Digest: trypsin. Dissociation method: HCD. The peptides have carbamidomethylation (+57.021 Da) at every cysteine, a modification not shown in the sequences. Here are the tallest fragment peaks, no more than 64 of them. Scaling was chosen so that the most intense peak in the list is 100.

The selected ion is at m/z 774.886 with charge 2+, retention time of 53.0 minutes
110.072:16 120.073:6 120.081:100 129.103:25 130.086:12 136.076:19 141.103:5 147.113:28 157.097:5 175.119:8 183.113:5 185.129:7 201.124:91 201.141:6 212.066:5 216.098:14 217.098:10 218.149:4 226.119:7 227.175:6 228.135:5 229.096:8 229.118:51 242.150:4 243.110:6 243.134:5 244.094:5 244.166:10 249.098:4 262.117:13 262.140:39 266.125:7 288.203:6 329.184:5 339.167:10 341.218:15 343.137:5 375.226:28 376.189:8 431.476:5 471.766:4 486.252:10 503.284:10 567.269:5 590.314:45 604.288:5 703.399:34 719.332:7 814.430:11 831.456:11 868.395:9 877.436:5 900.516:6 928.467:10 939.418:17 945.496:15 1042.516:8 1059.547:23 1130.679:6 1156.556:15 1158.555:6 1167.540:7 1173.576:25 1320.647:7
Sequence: DLFNNNQLSQLDK (0.99)
Modified residues: none; Calculated mass: 1547.7580 Da; Intensity explained: 71%
Fragment ions:
imm(F): 120.081
y1-H2O: 129.103
y1-NH3: 130.086
y1: 147.113
a2: 201.124
int. SQ: 216.098
b2: 229.118
int. QL: 242.150
int. NQ: 243.110
int. FN: 262.117
y2: 262.140
int. QLS: 329.184
int. NNN: 343.137
y3: 375.226
b3: 376.189
y4-NH3: 486.252
y4: 503.284
y5: 590.314
y6: 703.399
y7-NH3: 814.430
y7: 831.456
y8-NH3: 928.467
y8: 945.496
y9-NH3: 1042.516
y9: 1059.547
b10-H2O: 1156.556
y10: 1173.576
y11: 1320.647